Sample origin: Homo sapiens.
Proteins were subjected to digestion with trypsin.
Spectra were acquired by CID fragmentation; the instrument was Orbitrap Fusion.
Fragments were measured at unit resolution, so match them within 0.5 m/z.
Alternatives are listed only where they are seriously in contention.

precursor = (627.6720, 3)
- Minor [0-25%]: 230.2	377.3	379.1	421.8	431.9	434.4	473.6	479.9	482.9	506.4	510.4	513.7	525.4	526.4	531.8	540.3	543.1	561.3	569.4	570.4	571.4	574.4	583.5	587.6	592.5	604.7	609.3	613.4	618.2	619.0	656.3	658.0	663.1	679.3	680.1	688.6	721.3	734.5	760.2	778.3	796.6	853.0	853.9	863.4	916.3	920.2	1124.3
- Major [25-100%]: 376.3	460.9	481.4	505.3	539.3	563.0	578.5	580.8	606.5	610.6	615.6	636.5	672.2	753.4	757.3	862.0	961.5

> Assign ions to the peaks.
376.3 (y_1) | 377.3 (y_1+i) | 431.9 (b_6^2) | 460.9 (y_5^2) | 481.4 (b_7^2) | 510.4 (y_6^2) | 539.3 (y_2) | 540.3 (y_2+i) | 563.0 (b_8^2) | 569.4 (b_4-H2O) | 574.4 (y_7^2) | 610.6 (y_3) | 636.5 (b_9^2) | 672.2 (b_10^2) | 734.5 (b_5) | 753.4 (b_11^2) | 757.3 (y_4) | 961.5 (b_7)

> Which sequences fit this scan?
- (tmt)-GVNSFQVYM(ox)AYK(tmt) - confident, 99%

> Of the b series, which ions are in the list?
b5, b6, b7, b8, b9, b10 and b11.

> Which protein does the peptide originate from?
Dihydropyrimidinase-related protein 1 (CRMP1, Q14194), residues 160 to 171.

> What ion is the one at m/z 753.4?
m/z 753.4 represents b_11^2, namely the first 11 residues (GVNSFQVYMAY), charge 2+.